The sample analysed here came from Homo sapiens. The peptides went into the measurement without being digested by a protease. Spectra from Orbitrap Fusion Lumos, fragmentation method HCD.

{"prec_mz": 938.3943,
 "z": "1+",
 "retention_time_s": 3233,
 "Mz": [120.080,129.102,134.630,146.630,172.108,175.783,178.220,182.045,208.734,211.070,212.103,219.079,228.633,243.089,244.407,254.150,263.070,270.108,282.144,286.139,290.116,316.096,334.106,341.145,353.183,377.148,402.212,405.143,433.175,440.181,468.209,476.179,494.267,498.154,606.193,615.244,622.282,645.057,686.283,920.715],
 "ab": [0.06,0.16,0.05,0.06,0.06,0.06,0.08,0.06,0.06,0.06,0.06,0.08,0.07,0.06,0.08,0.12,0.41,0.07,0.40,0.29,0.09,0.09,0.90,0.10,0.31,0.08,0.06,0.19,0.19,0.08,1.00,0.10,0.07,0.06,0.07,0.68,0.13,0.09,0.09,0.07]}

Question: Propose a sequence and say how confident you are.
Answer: [Gln->pyro-Glu]-QAVADM[Oxidation]AAY, probability 99%

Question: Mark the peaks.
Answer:
mz,ion
282.144,b3
353.183,b4
468.209,b5
615.244,b6
686.283,b7
622.282,b7-CH4SO
254.150,a3
286.139,int VAD
290.116,int M[Oxidation]AA
334.106,int ADM[Oxidation]
405.143,int ADM[Oxidation]A
433.175,int VADM[Oxidation]

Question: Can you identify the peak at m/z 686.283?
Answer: m/z: 686.283 | Ion: b7 | Description: the first 7 residues (QAVADMA), charge 1+

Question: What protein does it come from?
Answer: Proteasome subunit beta type-9 (PSMB9, P28065), residues 73 to 81.